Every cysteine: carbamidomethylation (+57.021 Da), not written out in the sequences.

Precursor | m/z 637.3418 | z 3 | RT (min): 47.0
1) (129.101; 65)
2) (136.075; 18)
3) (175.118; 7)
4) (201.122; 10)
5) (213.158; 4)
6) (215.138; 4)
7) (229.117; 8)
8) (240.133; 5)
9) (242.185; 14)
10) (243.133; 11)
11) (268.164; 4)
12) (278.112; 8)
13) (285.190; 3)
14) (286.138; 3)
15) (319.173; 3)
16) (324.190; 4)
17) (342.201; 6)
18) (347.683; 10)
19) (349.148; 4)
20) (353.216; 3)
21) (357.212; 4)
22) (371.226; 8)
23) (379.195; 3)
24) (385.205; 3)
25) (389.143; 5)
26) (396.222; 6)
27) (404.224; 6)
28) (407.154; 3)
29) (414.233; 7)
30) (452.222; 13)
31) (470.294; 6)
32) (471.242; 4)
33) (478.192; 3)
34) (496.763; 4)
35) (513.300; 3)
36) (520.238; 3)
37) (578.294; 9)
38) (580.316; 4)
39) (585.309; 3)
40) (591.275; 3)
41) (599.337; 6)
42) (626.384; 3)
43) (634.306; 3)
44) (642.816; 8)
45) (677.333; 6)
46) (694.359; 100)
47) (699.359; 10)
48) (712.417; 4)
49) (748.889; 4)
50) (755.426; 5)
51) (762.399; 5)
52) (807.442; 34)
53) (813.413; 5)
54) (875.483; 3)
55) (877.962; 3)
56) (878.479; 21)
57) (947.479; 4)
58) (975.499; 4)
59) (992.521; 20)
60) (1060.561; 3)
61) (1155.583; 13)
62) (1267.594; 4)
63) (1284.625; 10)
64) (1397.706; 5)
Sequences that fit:
#1 (carb)-LKEVLEYNAIGGKYNR, 99%
Mods: carbamylation on the N-terminus | Formula: C85H136N24O26 | Theoretical neutral mass: 1909.0058 Da | Precursor mass error: -1.1 ppm | Explained intensity: 88% | Species: Homo sapiens | Residues the ladder does not order: Y14-N15
Ions assigned: a1 at 129.10, immonium Y at 136.08, y1 at 175.12, EV-CO internal at 201.12, VL internal at 213.16, LE-CO internal at 215.14, EV internal at 229.12, LE internal at 243.13, b2-NH3 at 268.16, YN internal at 278.11, b2 at 285.19, y5(2+) at 319.17, EVL-H2O internal at 324.19, EVL internal at 342.20, y6(2+) at 347.68, YNA internal at 349.15, KEV internal at 357.21, EYN-H2O internal at 389.14, b3-H2O at 396.22, y7(2+) at 404.22, EYN internal at 407.15, b3 at 414.23, y3 at 452.22, KEVL internal at 470.29, EVLE internal at 471.24, EYNA internal at 478.19, y9(2+) at 496.76, b4 at 513.30, LEYN internal at 520.24, y10(2+) at 578.29, y4 at 580.32, y15(3+) at 585.31, b5 at 626.38, y11-NH3(2+) at 634.31, y11(2+) at 642.82, y6-NH3 at 677.33, y6 at 694.36, y12(2+) at 699.36, y13(2+) at 748.89, b6 at 755.43, y7 at 807.44, y14(2+) at 813.41, y8 at 878.48, y9-NH3 at 975.50, y9 at 992.52, y10 at 1155.58, y11-NH3 at 1267.59, y11 at 1284.63, y12 at 1397.71

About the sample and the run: Derived from Homo sapiens. Experimental condition: clinical group: histologically normal; time: fetal; material: testis; extract: basic reversed-phase peptide fractionation; method: basic reversed-phase fractionation, LTQ Orbitrap Elite; fraction: 24. Protease used: trypsin. MS/MS fragmentation: HCD.